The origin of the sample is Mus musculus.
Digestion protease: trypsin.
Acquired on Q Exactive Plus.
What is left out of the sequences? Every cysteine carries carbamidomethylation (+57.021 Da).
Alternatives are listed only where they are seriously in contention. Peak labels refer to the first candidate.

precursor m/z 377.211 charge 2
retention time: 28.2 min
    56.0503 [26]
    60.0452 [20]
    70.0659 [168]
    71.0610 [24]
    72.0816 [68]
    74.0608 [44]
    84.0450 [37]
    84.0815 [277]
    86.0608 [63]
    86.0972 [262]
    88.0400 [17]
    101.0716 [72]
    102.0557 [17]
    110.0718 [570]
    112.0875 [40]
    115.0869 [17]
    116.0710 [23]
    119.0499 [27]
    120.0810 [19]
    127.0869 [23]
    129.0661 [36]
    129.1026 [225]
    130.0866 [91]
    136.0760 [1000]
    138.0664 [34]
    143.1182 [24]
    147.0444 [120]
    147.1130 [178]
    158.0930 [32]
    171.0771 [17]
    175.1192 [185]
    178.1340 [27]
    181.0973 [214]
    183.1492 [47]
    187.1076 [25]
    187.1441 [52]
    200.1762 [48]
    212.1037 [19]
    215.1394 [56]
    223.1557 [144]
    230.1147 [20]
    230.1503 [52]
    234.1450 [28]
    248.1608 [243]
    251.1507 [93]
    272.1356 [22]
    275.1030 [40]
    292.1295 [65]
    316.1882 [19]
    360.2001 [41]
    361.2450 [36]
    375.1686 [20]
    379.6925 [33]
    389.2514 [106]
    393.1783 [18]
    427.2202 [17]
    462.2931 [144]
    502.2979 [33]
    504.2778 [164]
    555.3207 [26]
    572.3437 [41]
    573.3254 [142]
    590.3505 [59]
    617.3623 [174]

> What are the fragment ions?
a1 60.05, imm T 74.06, imm K-NH3 84.08, imm L/I 86.10, imm F 120.08, y1-H2O 129.10, y1-NH3 130.09, y1 147.11, y2-H2O 230.15, y2 248.16, b3 292.13, y3 361.25, b4-H2O 375.17, b4 393.18, y4 462.29

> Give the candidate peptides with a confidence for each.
{"SGFTITK": 0.90}